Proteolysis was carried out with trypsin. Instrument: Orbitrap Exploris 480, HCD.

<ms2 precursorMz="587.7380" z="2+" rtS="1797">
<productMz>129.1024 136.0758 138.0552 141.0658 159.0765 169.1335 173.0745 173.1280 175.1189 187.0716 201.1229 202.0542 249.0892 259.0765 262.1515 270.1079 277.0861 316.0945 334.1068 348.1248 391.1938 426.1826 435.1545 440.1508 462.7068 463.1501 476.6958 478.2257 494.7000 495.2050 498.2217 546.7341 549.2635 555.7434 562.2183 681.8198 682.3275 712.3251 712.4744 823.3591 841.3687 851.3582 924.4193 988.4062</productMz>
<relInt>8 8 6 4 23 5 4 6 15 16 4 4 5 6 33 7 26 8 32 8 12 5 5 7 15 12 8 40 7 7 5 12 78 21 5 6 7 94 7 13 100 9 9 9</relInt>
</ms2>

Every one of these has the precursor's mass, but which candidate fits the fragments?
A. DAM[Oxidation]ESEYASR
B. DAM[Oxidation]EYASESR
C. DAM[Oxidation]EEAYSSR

Candidate B, DAM[Oxidation]EYASESR. b and y ion matches: 9 for A, 11 for B and 9 for C.

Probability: 99%
Fragment ions: 136.0758 is Imm-Y | 159.0765 is a2 | 175.1189 is y1 | 187.0716 is b2 | 249.0892 is internal-M[Oxidation]E-CO | 259.0765 is internal-M[Oxidation]E-H2O | 262.1515 is y2 | 270.1079 is b3-CH4SO | 277.0861 is internal-M[Oxidation]E | 316.0945 is b3-H2O | 334.1068 is b3 | 348.1248 is internal-AM[Oxidation]E | 391.1938 is y3 | 435.1545 is a4 | 440.1508 is internal-M[Oxidation]EY | 463.1501 is b4 | 478.2257 is y4 | 549.2635 is y5 | 562.2183 is b5-CH4SO | 712.3251 is y6 | 823.3591 is y7-H2O | 841.3687 is y7 | 988.4062 is y8